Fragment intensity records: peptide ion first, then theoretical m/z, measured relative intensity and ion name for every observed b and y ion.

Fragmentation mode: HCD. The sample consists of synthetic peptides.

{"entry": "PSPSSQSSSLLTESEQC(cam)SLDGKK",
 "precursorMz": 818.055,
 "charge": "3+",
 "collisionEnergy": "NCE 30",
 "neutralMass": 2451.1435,
 "peak_list": [[147.113, 289, "y1"], [185.092, 999, "b2"], [275.208, 100, "y2"], [332.229, 575, "y3"], [369.177, 94, "b4"], [404.205, 70, "y7++"], [447.256, 300, "y4"], [456.209, 81, "b5"], [560.340, 102, "y5"], [576.272, 348, "y10++"], [584.267, 175, "b6"], [640.793, 101, "y11++"], [647.372, 290, "y6"], [671.299, 135, "b7"], [691.317, 250, "y12++"], [747.859, 205, "y13++"], [804.401, 104, "y14++"], [807.403, 563, "y7"], [845.364, 196, "b9"], [891.433, 145, "y16++"], [934.949, 398, "y17++"], [935.461, 623, "y8"], [958.448, 301, "b10"], [998.978, 305, "y18++"], [1042.494, 281, "y19++"], [1064.504, 364, "y9"], [1071.532, 162, "b11"], [1086.010, 336, "y20++"], [1134.537, 698, "y21++"], [1151.536, 668, "y10"], [1153.526, 143, "b22++"], [1178.053, 227, "y22++"], [1280.579, 386, "y11"], [1381.626, 602, "y12"], [1494.710, 225, "y13"]]}

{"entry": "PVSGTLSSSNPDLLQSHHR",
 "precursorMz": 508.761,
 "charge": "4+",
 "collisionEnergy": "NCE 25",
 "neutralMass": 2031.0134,
 "peak_list": [[175.119, 32, "y1"], [197.128, 49, "b2"], [268.638, 4, "y4++"], [284.160, 20, "b3"], [312.178, 34, "y2"], [332.667, 8, "y5++"], [341.182, 28, "b4"], [368.197, 254, "y9+++"], [389.209, 17, "y6++"], [406.211, 42, "y10+++"], [435.222, 10, "y11+++"], [442.230, 220, "b5"], [445.751, 73, "y7++"], [449.237, 21, "y3"], [464.232, 21, "y12+++"], [493.243, 39, "y13+++"], [503.265, 83, "y8++"], [530.938, 4, "y14+++"], [536.269, 40, "y4"], [551.791, 999, "y9++"], [555.314, 161, "b6"], [608.813, 221, "y10++"], [642.346, 46, "b7"], [652.329, 211, "y11++"], [664.327, 37, "y5"], [695.845, 224, "y12++"], [729.378, 18, "b8"], [739.361, 203, "y13++"], [777.411, 21, "y6"], [795.903, 6, "y14++"], [816.410, 16, "b9"], [890.495, 13, "y7"], [930.453, 10, "b10"], [1005.522, 7, "y8"], [1102.575, 11, "y9"]]}

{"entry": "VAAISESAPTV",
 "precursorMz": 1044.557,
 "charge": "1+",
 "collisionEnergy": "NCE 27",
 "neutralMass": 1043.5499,
 "peak_list": [[171.113, 60, "b2"], [219.134, 48, "y2"], [242.150, 310, "b3"], [316.187, 999, "y3"], [355.234, 232, "b4"], [387.224, 190, "y4"], [442.266, 92, "b5"], [571.309, 137, "b6"], [603.298, 31, "y6"], [658.341, 185, "b7"], [690.330, 55, "y7"], [729.378, 277, "b8"], [803.415, 13, "y8"], [826.430, 15, "b9"], [874.452, 7, "y9"], [927.478, 11, "b10"]]}